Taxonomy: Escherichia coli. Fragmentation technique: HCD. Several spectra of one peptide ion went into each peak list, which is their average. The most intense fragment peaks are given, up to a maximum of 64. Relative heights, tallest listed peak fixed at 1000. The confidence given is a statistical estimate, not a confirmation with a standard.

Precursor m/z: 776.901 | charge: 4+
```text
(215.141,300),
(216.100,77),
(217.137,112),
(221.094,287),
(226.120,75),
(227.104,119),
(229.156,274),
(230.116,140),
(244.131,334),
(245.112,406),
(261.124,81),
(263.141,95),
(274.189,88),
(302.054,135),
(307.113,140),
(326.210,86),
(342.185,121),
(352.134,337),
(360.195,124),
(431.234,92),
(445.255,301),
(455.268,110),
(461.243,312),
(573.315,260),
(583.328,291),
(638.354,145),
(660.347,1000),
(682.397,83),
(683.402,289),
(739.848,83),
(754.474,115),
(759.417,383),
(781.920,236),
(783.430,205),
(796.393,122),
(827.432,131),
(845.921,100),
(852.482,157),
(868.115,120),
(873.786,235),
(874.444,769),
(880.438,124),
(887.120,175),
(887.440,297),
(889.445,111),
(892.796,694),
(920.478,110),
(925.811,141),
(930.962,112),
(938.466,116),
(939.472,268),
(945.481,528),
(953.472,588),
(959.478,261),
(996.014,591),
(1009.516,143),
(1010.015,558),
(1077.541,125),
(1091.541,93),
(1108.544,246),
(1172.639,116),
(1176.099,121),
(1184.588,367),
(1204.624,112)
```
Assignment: GYM(ox)VGPNGPVNLQIIVSQLYADVSQGNVR
Assignment confidence: highly likely, 90%
Modified residues: oxidation on M3 | Monoisotopic mass: 3103.5761 Da | Backbone bonds with an ion: 9 of 28 | Protein: Uncharacterized lipoprotein YajG (yajG, P0ADA5) | Position in protein: 92-120 | Stretches of unproven order: G1-Y2, M3-L19, G26-N27, V28-R29
Peak labels:
* 274.189 = y2
* 445.255 = y4
* 573.315 = y5
* 660.347 = y6
* 759.417 = y7
* 874.444 = y8
* 945.481 = y9
* 1108.544 = y10
* 221.094 = b2
* 455.268 = internal-VNLQ